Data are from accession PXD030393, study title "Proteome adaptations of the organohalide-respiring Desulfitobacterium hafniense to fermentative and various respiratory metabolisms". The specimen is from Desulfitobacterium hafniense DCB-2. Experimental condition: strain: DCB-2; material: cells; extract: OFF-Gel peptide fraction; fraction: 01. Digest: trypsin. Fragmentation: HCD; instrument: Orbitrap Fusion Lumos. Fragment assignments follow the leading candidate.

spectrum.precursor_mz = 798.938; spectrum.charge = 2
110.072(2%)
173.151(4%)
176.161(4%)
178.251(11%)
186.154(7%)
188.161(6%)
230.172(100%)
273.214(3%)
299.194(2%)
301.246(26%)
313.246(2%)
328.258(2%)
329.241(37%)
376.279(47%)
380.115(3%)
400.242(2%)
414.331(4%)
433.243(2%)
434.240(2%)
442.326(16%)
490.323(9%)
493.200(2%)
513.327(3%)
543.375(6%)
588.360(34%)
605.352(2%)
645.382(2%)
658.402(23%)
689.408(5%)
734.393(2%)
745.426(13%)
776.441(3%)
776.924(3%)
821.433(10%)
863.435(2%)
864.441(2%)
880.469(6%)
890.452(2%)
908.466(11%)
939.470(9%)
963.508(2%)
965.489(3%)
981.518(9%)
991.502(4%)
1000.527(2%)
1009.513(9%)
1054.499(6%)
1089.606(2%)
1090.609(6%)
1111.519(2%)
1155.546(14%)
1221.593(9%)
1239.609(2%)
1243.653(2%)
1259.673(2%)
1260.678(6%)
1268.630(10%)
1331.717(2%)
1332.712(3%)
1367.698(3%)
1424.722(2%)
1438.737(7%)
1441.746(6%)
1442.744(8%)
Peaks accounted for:
376.279  y1 +K(+229.16)
588.360  y3 +PD
689.408  y4 +T
776.441  y5 +S
939.470  y6 +M(+31.99)
1054.499  y7 +D
1155.546  y8 +T
1268.630  y9 +I
329.241  b1 +(+229.16)-V
442.326  b2 +I
543.375  b3 +T
658.402  b4 +D
821.433  b5 +M(+31.99)
908.466  b6 +S
1009.513  b7 +T
1221.593  b9 +PD
890.452  b6-H2O
991.502  b7-H2O
301.246  a1
414.331  a2
880.469  a6
981.518  a7
380.115  int TDM(+31.99)
493.200  int ITDM(+31.99)
230.172  cleaved tag
Proposed sequence: (+229.16)-VITDM(+31.99)STPDK(+229.16)
Est. probability: 90%
Formula: C62[13C]8H119N13[15N]2O24S | Monoisotopic mass: 1595.8482 Da | Intensity explained: 73% | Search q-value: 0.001 | Protein match: ABC transporter substrate-binding protein (Dhaf_1947, B8FR72) | Residues: 131-140 | Organism: Desulfitobacterium hafniense